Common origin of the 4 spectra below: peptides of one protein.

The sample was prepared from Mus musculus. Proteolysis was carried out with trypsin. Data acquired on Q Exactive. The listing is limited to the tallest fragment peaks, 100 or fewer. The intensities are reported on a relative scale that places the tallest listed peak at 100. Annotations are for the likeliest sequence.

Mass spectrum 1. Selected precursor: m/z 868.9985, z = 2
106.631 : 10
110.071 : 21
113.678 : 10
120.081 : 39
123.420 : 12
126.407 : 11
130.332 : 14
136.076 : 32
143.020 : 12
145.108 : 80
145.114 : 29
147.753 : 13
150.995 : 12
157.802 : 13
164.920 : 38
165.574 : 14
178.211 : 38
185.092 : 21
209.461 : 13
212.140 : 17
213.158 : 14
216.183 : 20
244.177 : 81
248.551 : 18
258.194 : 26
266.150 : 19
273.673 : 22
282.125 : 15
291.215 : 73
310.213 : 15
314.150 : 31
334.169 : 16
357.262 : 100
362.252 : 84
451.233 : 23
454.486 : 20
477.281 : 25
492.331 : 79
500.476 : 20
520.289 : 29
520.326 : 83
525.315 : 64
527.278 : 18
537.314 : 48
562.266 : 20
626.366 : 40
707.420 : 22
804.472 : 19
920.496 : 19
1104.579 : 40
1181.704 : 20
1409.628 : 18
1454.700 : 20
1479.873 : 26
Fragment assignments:
357.262,b2
362.252,y2
520.326,b3
244.177,b1
145.108,intact tag
492.331,a3
291.215,y1
525.315,y3
626.366,y4
1104.579,y8
120.081,imm. F
136.076,imm. Y
185.092,internal-PS
216.183,a1
920.496,y6
ID: [+144.1021]-VLYLPSFFTYAK[+144.1021]
Match probability: 99%
Other contenders: nothing close

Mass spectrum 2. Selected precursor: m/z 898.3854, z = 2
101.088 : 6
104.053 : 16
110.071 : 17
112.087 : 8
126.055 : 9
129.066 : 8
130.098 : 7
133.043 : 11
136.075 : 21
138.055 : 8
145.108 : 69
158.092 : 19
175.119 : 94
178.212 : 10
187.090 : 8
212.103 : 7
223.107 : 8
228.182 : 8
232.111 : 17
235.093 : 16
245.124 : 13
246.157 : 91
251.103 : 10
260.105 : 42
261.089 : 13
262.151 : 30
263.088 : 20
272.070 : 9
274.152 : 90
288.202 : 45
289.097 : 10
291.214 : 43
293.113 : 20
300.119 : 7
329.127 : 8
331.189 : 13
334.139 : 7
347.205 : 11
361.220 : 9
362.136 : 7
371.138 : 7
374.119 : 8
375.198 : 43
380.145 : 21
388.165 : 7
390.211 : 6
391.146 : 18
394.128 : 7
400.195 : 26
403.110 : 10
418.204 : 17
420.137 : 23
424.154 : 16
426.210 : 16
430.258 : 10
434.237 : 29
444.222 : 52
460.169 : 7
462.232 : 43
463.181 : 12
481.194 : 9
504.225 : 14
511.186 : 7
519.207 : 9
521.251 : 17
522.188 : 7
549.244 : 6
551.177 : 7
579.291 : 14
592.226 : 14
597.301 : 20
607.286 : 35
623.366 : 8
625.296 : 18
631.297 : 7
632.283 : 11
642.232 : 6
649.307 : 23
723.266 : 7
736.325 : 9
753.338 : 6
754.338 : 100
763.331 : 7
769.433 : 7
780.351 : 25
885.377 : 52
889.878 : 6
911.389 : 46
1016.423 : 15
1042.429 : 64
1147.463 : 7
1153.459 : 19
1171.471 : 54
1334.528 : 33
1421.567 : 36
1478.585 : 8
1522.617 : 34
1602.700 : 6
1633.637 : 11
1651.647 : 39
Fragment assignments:
754.338,b5
175.119,y1
246.157,a1
274.152,b1
145.108,intact tag
1042.429,y8
1171.471,y9
444.222,b3-H2O
885.377,b6
911.389,y7
375.198,b2
462.232,b3
260.105,internal-MQ
1421.567,y11
607.286,b4-H2O
1522.617,y12
1334.528,y10
262.151,y2
434.237,a3
780.351,y6
649.307,y5
420.137,internal-MQC[+57.0215]
380.145,internal-SYE
136.075,imm. Y
597.301,a4
293.113,internal-YE
263.088,internal-MM
1153.459,y9-H2O
158.092,y1-NH3
391.146,internal-MMQ
625.296,b4
232.111,internal-MQ-CO
521.251,y4
235.093,internal-MM-CO
424.154,internal-YEM
104.053,imm. M
1016.423,b7
504.225,y4-NH3
245.124,y2-NH3
261.089,internal-EM
133.043,imm. C(cam)
347.205,a2
632.283,y5-NH3
251.103,internal-SY
289.097,internal-QC[+57.0215]
361.220,y3
736.325,b5-H2O
519.207,internal-MQC[+57.0215]V
481.194,internal-TSYE
112.087,imm. R-NH3
223.107,internal-SY-CO
551.177,internal-MMQC[+57.0215]
511.186,internal-SYEM
1147.463,b8
362.136,internal-SYE-H2O
522.188,internal-MMMQ
394.128,internal-MMM
388.165,internal-QC[+57.0215]V
631.297,y5-H2O
889.878,precursor-NH3^2
ID: [+144.1021]-ETSYEMMMQC[+57.0215]VSR
Match probability: 99%
Other contenders: nothing close

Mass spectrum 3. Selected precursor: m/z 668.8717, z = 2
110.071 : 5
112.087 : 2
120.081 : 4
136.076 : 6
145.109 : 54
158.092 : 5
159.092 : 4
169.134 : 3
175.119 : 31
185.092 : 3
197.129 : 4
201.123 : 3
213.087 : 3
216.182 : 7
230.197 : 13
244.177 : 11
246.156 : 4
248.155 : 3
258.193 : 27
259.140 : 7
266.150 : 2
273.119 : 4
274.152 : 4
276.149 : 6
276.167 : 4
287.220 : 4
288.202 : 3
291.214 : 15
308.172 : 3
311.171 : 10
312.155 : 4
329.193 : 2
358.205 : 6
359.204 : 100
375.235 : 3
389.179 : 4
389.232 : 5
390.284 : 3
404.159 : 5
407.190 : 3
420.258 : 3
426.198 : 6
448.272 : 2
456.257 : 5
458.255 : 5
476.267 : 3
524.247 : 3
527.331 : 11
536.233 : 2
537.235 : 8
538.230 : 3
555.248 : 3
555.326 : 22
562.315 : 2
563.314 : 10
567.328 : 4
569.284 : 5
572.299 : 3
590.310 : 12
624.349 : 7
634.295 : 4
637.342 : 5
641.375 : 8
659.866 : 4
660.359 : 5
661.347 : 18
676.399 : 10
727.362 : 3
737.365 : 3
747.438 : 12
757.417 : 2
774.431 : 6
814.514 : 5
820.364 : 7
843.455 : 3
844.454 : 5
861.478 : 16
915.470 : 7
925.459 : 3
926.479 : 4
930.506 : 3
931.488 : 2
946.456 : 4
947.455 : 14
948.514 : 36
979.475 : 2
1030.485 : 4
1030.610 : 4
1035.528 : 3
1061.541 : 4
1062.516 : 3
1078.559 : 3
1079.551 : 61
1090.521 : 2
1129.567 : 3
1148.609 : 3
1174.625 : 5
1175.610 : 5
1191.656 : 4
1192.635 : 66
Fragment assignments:
1079.551,y10
145.109,intact tag
948.514,y9
175.119,y1
258.193,b1
661.347,b5
230.197,a1
747.438,y7
590.310,b4
563.314,y5
676.399,y6
259.140,y2-NH3
774.431,b6
358.205,y3-NH3
389.232,b2
458.255,b3-H2O
158.092,y1-NH3
844.454,y8-NH3
404.159,internal-MSNA
660.359,precursor-NH3^2
1061.541,y10-H2O
273.119,internal-SNA
659.866,precursor-H2O^2
276.167,y2
572.299,b4-H2O
1062.516,y10-NH3
930.506,y9-H2O
375.235,y3
476.267,b3
843.455,b7-H2O
448.272,a3
931.488,y9-NH3
112.087,imm. R-NH3
562.315,a4
ID: [+144.1021]-LMSNALSTVTR
Match probability: 99%
Other contenders: nothing close

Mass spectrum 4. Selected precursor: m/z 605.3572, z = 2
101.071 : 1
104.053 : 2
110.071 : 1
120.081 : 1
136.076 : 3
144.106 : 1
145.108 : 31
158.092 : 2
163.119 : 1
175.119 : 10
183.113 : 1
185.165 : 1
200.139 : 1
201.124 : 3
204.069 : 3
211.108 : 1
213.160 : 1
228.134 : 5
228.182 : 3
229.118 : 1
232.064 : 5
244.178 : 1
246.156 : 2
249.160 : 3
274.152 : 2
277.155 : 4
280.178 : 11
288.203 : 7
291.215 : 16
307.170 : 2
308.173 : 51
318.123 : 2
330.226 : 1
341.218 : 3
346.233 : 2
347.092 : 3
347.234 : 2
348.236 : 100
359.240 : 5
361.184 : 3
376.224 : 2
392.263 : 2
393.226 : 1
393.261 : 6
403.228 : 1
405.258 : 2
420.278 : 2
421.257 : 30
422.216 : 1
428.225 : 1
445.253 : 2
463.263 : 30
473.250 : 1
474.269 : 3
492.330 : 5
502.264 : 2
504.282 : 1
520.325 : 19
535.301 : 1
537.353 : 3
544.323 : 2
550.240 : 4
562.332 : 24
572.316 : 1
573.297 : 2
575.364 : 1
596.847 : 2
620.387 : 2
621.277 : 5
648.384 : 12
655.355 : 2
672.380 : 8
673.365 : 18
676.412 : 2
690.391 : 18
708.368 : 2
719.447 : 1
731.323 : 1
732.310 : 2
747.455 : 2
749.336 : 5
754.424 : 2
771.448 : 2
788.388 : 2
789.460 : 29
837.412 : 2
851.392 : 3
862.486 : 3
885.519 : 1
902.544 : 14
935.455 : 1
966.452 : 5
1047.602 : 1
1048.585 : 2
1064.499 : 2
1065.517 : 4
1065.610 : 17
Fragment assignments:
348.236,y2
308.173,b1
145.108,intact tag
421.257,b2
463.263,y3
789.460,y6
562.332,y4
520.325,b3
690.391,y5
673.365,y5-NH3
291.215,y1
902.544,y7
648.384,b4
280.178,a1
672.380,y5-H2O
393.261,a2
492.330,a3
228.134,internal-VQ
862.486,b6
136.076,imm. Y
341.218,internal-IVQ
771.448,y6-H2O
620.387,a4
445.253,y3-H2O
544.323,y4-H2O
596.847,precursor-NH3^2
747.455,b5
200.139,internal-VQ-CO
213.160,internal-IV
101.071,imm. Q
885.519,y7-NH3
330.226,y2-H2O
185.165,internal-IV-CO
ID: [+144.1021]-YIVQVDGK[+144.1021]
Match probability: 99%
Other contenders: nothing close

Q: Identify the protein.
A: Mitochondrial carrier homolog 1 (Mtch1, Q791T5).

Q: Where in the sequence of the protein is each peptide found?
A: VLYLPSFFTYAK (126-137), YIVQVDGK (138-145), LMSNALSTVTR (156-166), ETSYEMMMQCVSR (197-209).

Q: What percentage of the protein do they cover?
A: The covered part amounts to 44 of 389 residues (11%).